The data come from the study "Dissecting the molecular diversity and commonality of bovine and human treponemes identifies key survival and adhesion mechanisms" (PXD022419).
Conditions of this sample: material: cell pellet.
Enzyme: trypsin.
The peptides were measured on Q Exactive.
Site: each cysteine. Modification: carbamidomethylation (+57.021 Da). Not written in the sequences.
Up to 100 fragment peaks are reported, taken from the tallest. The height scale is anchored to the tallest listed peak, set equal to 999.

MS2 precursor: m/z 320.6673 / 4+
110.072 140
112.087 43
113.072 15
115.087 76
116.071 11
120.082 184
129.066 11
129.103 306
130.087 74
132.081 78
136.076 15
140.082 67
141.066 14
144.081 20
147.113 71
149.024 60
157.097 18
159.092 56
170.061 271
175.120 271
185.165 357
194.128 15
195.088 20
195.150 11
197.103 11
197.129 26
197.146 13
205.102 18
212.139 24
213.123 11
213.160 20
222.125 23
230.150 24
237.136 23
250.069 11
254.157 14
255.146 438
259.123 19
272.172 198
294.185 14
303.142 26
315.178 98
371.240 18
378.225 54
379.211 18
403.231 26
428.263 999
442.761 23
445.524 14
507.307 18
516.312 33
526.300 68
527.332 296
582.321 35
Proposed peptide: WIKDDDGRFK
Estimated confidence: 90%
Alternative assignments: n/a
PTMs: none; Molecular formula: C58H86N16O17; Calculated mass: 1278.6357 Da; Bond coverage: 4 of 9; Neutral mass: 1278.640 Da; Order taken from the database: W1-K3, G7-R8
Identified fragments:
112.087 Imm-R-NH3
120.082 Imm-F
129.103 y1-H2O
130.087 y1-NH3
147.113 y1
159.092 Imm-W
254.157 y4++
294.185 y2
428.263 b3
507.307 y4